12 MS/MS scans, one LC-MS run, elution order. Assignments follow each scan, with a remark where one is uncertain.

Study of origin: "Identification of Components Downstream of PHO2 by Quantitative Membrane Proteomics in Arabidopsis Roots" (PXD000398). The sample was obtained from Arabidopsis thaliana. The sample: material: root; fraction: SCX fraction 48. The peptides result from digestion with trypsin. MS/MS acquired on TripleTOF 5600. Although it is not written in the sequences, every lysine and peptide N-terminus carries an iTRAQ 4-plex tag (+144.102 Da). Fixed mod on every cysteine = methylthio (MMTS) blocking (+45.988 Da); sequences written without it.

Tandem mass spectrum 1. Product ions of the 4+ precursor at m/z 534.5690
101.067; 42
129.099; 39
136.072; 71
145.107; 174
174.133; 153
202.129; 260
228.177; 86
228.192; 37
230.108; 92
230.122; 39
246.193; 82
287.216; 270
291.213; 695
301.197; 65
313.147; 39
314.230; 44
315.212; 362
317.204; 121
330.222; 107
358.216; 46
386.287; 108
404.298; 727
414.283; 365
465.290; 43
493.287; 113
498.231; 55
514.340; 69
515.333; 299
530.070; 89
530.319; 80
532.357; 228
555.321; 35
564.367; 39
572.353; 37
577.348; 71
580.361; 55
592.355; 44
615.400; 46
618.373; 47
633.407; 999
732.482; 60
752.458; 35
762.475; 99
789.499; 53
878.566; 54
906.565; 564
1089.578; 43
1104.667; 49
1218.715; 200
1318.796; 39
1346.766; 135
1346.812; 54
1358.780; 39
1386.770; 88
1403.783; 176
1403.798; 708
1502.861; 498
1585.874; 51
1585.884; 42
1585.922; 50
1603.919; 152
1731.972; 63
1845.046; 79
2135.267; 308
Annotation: 291.213 (y1 +K) | 404.298 (y2 +L) | 532.357 (y3 +Q) | 633.407 (y4 +T) | 317.204 (y4(2+)) | 732.482 (y5 +V) | 789.499 (y6 +G) | 202.129 (b1 +G) | 315.212 (b2 +I) | 414.283 (b3 +V) | 577.348 (b4 +Y) | 906.565 (b6 +GK) | 1104.667 (b8 +PT) | 1218.715 (b9 +N) | 1346.766 (b10 +Q) | 1403.783 (b11 +G) | 1502.861 (b12 +V) | 1603.919 (b13 +T) | 1731.972 (b14 +Q) | 1845.046 (b15 +L) | 515.333 (y3-17) | 615.400 (y4-18) | 1386.770 (b11-17) | 1585.884 (b13-18) | 174.133 (a1) | 287.216 (a2) | 386.287 (a3) | 878.566 (a6) | 530.070 (p-18(4+)) | 530.319 (p-17(4+)) | 2135.267 (p) | 493.287 (int. YGK) | 498.231 (int. PTNQG) | 592.355 (int. VYGK)
Possible peptides: {"GIVYGKPTNQGVTQLK": "99%"}
Calculated mass: 2134.2476 Da

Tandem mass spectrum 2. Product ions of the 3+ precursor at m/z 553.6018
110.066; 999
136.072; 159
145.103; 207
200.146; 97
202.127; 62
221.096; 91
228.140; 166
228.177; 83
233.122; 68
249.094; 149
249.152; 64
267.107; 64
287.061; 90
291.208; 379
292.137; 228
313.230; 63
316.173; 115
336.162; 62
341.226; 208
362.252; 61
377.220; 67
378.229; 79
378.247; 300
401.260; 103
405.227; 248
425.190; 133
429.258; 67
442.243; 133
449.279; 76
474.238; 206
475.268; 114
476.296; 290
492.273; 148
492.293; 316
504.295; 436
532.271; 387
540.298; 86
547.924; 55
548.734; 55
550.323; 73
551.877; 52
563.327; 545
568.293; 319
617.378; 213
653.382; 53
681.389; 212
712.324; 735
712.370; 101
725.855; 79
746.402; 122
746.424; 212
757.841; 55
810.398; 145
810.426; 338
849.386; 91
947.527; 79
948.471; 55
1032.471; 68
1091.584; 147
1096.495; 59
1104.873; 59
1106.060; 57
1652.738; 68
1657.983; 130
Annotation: 378.247 (y2 +SK) | 492.293 (y3 +N) | 563.327 (y4 +A) | 712.324 (y5 +C) | 849.386 (y6 +H) | 425.190 (y6(2+)) | 405.227 (b2 +M[+15.9949]L) | 568.293 (b3 +Y) | 681.389 (b4 +I) | 810.426 (b5 +E) | 474.238 (b6(2+) +H) | 1096.495 (b7 +C) | 548.734 (b7(2+)) | 475.268 (y3-17) | 504.295 (b3-64) | 617.378 (b4-64) | 746.424 (b5-64) | 1032.471 (b7-64) | 540.298 (a3) | 653.382 (a4) | 532.271 (p-64(3+)) | 547.924 (p-17(3+))
Possible peptides: {"M[+15.9949]LYIEHCANSK": "99%"}
Calculated mass: 1657.7870 Da

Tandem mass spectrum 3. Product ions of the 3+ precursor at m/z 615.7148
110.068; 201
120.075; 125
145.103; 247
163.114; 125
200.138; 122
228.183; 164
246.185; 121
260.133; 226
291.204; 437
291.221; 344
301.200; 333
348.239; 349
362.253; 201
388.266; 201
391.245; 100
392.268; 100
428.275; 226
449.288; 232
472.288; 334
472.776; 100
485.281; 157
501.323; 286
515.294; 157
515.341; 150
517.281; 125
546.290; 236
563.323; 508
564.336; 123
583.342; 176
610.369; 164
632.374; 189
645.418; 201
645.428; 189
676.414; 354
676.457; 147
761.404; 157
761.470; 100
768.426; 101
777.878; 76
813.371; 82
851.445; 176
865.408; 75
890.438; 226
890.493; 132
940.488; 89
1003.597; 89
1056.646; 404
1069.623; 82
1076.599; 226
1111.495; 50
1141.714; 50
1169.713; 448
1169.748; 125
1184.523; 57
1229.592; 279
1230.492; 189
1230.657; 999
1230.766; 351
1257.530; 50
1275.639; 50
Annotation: 362.253 (y2 +AK) | 449.288 (y3 +S) | 563.323 (y4 +N) | 676.414 (y5 +I) | 260.133 (b1 +D) | 645.418 (b3 +IK) | 1056.646 (b7) | 1169.713 (b8 +L) | 546.290 (y4-17) | 1141.714 (a8)
Possible peptides: {"DIKPSNLLINSAK": "99%"}
Calculated mass: 1844.1097 Da

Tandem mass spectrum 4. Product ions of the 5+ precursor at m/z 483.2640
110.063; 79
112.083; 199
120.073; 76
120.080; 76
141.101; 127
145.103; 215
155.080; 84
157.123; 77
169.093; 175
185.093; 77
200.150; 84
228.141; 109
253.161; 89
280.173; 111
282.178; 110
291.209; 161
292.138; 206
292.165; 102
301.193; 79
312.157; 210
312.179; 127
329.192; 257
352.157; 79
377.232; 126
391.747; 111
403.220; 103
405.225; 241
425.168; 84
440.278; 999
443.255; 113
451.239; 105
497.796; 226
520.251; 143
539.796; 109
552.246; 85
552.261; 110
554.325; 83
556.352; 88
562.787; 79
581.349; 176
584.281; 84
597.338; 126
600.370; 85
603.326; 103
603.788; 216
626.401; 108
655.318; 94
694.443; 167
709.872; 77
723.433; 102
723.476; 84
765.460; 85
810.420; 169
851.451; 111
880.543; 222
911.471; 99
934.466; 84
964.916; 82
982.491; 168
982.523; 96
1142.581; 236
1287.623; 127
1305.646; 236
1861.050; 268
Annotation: 329.192 (y3 +PGR) | 391.747 (y7(2+)) | 440.278 (y8(2+) +P) | 497.796 (y9(2+) +D) | 554.325 (y10(2+) +L) | 597.338 (y16(3+)) | 1861.050 (y17 +A) | 405.225 (b2 +M[+15.9949]I) | 552.261 (b3 +M[+15.9949]) | 603.788 (b9(2+)) | 1305.646 (b10 +V) | 709.872 (b11(2+) +L) | 581.349 (y5-17) | 694.443 (y6-17) | 765.460 (y7-17) | 1287.623 (b10-18) | 377.232 (a2) | 282.178 (int. PAL) | 312.157 (int. PDV)
Possible peptides: {"M[+15.9949]IM[+15.9949]ATNRPDVLDPALLRPGR": "90%"}
Calculated mass: 2411.2899 Da

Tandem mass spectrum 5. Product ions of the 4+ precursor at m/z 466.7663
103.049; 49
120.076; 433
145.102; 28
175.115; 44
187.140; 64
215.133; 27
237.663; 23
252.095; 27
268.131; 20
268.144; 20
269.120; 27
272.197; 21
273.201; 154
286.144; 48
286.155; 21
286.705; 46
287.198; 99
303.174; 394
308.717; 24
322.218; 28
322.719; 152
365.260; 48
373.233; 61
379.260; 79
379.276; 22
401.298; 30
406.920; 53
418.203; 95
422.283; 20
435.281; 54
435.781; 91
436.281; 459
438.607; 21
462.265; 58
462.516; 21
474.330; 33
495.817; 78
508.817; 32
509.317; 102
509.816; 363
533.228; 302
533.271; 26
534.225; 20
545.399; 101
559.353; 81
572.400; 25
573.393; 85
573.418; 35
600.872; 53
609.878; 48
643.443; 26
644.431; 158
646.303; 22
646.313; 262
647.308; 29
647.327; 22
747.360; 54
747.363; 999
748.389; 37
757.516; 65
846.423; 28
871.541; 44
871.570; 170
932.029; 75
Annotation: 303.174 (y2 +QR) | 418.203 (y3 +D) | 533.228 (y4 +D) | 646.313 (y5 +L) | 747.363 (y6 +T) | 846.423 (y7 +V) | 474.330 (b2 +KG) | 237.663 (b2(2+)) | 573.393 (b3 +V) | 287.198 (b3(2+)) | 644.431 (b4 +A) | 322.719 (b4(2+)) | 757.516 (b5 +I) | 379.260 (b5(2+)) | 871.570 (b6 +N) | 436.281 (b6(2+)) | 509.816 (b7(2+) +F) | 559.353 (b8(2+) +V) | 609.878 (b9(2+) +T) | 600.872 (b9-18(2+)) | 545.399 (a3) | 462.265 (p-18(4+)) | 462.516 (p-17(4+))
Possible peptides: {"KGVAINFVTLDDQR": "99%"}
Calculated mass: 1863.0458 Da

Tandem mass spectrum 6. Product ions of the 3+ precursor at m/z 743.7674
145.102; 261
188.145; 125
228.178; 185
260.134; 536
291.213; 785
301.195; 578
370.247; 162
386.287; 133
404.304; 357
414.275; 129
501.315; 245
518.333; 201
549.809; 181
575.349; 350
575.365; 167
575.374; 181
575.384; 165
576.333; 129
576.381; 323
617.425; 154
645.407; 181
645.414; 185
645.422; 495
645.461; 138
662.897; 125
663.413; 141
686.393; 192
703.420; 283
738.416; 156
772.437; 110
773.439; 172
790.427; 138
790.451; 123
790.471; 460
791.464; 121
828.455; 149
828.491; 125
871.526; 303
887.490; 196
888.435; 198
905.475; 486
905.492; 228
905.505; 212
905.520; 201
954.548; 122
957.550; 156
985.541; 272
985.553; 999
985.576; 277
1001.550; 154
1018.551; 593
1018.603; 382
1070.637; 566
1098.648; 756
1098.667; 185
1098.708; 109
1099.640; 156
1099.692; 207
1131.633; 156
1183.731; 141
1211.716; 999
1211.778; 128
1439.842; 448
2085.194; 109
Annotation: 291.213 (y1 +K) | 404.304 (y2 +L) | 518.333 (y3 +N) | 575.365 (y4 +G) | 703.420 (y5 +Q) | 790.451 (y6 +S) | 905.475 (y7 +D) | 1018.551 (y8 +L) | 1131.633 (y9 +L) | 985.576 (y15(2+)) | 260.134 (b1 +D) | 645.414 (b3 +LK) | 871.526 (b5 +PE) | 985.553 (b6 +N) | 1098.648 (b7 +L) | 1211.716 (b8 +L) | 662.897 (b9(2+) +L) | 1439.842 (b10 +D) | 386.287 (y2-18) | 501.315 (y3-17) | 686.393 (y5-17) | 772.437 (y6-18) | 773.439 (y6-17) | 1001.550 (y8-17) | 617.425 (a3) | 957.550 (a6) | 1070.637 (a7) | 1183.731 (a8)
Possible peptides: {"DLKPENLLLDSQGNLK": "99%"}
Calculated mass: 2228.2742 Da

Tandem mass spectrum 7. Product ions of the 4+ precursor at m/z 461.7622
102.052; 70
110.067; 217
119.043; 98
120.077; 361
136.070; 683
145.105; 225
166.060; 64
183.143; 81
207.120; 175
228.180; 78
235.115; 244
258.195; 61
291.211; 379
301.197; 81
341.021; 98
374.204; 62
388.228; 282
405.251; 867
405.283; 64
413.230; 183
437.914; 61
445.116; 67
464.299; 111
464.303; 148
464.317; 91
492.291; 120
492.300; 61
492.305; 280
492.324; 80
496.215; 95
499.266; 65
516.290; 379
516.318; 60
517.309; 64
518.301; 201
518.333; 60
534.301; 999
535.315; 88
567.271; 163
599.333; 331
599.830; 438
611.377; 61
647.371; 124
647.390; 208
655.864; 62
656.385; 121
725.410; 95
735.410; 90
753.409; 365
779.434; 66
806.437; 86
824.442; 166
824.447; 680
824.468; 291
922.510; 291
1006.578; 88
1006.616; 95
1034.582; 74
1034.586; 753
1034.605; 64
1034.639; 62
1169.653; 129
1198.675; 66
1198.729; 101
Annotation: 291.211 (y1 +K) | 405.251 (y2 +N) | 534.301 (y3 +E) | 647.390 (y4 +L) | 258.195 (b1 +I) | 492.305 (b3 +PH) | 753.409 (b5 +FN) | 824.447 (b6 +A) | 1034.586 (b8 +PI) | 599.333 (b9(2+) +Y) | 655.864 (b10(2+) +L) | 388.228 (y2-17) | 516.290 (y3-18) | 735.410 (b5-18) | 806.437 (b6-18) | 647.371 (b10-17(2+)) | 464.317 (a3) | 922.510 (p(2+)) | 374.204 (int. PIY) | 599.830 (b9(2+) M+1)
Possible peptides: {"IPHFNAPIYLENK": "99%"}
Calculated mass: 1843.0236 Da

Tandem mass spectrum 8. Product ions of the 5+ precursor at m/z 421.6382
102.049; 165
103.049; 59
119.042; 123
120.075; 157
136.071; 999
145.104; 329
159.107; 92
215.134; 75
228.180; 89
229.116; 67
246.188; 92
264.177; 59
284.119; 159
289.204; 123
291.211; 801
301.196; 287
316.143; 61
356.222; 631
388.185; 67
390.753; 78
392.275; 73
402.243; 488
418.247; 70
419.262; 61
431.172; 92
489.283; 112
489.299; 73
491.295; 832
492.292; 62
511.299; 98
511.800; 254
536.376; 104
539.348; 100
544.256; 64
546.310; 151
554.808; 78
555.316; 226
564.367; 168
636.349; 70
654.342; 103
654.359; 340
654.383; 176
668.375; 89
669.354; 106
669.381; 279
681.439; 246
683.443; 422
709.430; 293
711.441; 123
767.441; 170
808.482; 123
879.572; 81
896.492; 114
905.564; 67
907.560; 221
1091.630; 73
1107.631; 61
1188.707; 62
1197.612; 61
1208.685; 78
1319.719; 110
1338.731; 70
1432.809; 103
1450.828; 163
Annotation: 291.211 (y1 +K) | 491.295 (y3 +AE) | 654.359 (y4 +Y) | 767.441 (y5 +L) | 896.492 (y6 +E) | 1197.612 (y9 +DSV) | 564.367 (b2 +FK) | 711.441 (b3 +F) | 356.222 (b3(2+)) | 808.482 (b4 +P) | 907.560 (b5 +V) | 511.800 (b6(2+) +D) | 555.316 (b7(2+) +S) | 1208.685 (b8 +V) | 669.381 (b9(2+) +E) | 1450.828 (b10 +L) | 402.243 (y2-18) | 636.349 (y4-18) | 489.283 (y7-18(2+)) | 1091.630 (b7-18) | 546.310 (b7-18(2+)) | 1319.719 (b9-18) | 1432.809 (b10-18) | 536.376 (a2) | 683.443 (a3) | 879.572 (a5) | 229.116 (int. VE)
Possible peptides: {"FKFPVDSVELYAEK": "99%"}
Calculated mass: 2103.1618 Da

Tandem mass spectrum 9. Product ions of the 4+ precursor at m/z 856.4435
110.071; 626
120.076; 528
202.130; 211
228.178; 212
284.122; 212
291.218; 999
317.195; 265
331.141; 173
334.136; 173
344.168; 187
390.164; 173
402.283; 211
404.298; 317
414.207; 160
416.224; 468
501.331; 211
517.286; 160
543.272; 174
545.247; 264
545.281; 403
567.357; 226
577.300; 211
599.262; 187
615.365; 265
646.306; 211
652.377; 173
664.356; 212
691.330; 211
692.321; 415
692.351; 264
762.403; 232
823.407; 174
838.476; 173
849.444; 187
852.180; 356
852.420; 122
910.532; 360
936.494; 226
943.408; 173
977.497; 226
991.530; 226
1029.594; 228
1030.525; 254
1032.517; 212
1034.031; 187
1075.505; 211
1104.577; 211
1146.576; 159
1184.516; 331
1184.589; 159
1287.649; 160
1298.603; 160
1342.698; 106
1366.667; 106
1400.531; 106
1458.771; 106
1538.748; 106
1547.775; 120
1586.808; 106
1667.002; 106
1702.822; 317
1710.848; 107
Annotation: 291.218 (y1 +K) | 404.298 (y2 +L) | 567.357 (y3 +Y) | 910.532 (y6 +TLE) | 1287.649 (y21(2+)) | 317.195 (b2 +AT) | 615.365 (b5 +IAN) | 762.403 (b6 +M[+15.9949]) | 1075.505 (b9 +SPE) | 1366.667 (b12 +YGA) | 1298.603 (b23-18(2+)) | 402.283 (a3) | 852.180 (p-17(4+)) | 110.071 (immonium H)
Possible peptides: {"ATIANM[+15.9949]SPEYGATM[+15.9949]GFFPVDHVTLEYLK": "70%"}

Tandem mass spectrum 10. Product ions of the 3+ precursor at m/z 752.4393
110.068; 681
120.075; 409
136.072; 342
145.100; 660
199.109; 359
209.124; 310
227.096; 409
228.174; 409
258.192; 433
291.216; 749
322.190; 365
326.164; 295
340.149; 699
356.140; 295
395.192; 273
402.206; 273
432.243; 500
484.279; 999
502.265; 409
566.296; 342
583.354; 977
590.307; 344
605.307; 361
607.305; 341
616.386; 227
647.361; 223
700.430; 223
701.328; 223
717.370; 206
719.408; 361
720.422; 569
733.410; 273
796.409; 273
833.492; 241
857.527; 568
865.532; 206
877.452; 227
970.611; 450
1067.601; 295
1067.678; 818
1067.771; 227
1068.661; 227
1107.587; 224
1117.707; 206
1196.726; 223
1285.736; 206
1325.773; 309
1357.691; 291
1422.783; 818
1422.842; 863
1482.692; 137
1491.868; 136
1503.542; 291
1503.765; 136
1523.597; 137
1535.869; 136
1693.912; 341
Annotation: 616.386 (y6) | 857.527 (y8 +LQ) | 970.611 (y9 +I) | 1067.678 (y10 +P) | 1422.783 (y13 +PEE) | 1535.869 (y14 +I) | 258.192 (b1 +I) | 583.354 (b4 +PEV) | 720.422 (b5 +H) | 833.492 (b6 +I)
Possible peptides: {"IPEVHIPEEPILQLASGLR": "45%", "IPEVHIPEEPLLQLASGLR": "45%"}
Mass alone cannot separate the I and L versions.

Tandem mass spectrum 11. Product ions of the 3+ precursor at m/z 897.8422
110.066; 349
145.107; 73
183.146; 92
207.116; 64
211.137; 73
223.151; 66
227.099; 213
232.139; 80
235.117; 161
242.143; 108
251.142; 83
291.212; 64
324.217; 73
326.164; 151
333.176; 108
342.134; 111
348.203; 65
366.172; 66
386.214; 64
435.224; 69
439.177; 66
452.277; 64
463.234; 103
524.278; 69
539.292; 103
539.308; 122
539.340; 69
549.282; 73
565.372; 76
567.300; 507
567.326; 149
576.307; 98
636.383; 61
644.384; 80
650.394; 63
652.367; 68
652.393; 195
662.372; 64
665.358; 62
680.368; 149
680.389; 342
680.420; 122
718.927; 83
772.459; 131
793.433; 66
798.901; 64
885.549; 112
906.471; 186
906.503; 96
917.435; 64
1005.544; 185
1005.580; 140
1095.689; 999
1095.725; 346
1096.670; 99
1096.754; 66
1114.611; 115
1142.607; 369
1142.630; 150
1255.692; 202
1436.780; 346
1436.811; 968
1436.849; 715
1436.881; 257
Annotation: 772.459 (y7) | 885.549 (y8 +L) | 1095.689 (y10 +PI) | 1436.811 (y13 +PED) | 232.139 (b1 +S) | 567.300 (b4 +TPH) | 680.389 (b5 +I) | 906.471 (b7 +PE) | 1005.544 (b8 +V) | 1142.607 (b9 +H) | 1255.692 (b10 +I) | 798.901 (b13(2+) +PED) | 539.340 (y10-18(2+)) | 549.282 (b4-18) | 662.372 (b5-18) | 539.308 (a4) | 652.393 (a5) | 1114.611 (a9) | 235.117 (int. PH) | 348.203 (int. PHI) | 565.372 (int. PILQL) | 145.107 (tag ion)
Possible peptides: {"STPHIPEVHIPEDPILQLVSGLR": "90%"}
Calculated mass: 2690.4877 Da

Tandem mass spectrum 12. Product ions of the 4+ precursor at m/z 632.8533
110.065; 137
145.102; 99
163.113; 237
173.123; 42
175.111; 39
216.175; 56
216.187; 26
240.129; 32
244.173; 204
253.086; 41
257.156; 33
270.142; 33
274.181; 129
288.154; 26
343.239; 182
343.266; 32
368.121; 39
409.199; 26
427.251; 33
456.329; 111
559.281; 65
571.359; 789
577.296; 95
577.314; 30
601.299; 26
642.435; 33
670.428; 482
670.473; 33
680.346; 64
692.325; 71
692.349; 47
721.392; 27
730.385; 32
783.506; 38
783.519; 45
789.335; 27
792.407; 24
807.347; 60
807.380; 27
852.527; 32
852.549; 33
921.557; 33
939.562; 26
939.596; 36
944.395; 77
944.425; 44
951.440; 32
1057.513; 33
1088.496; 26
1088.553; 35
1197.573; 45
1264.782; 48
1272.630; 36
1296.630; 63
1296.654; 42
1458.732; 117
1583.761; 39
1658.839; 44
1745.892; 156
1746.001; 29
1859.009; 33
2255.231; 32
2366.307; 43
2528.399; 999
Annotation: 692.349 (y12(2+)) | 792.407 (y14(2+) +SI) | 244.173 (b1 +V) | 343.239 (b2 +V) | 456.329 (b3 +I) | 571.359 (b4 +D) | 216.187 (a1)
Possible peptides: {"VVIDAFRSINPQTIMLGQEPR": "40%"}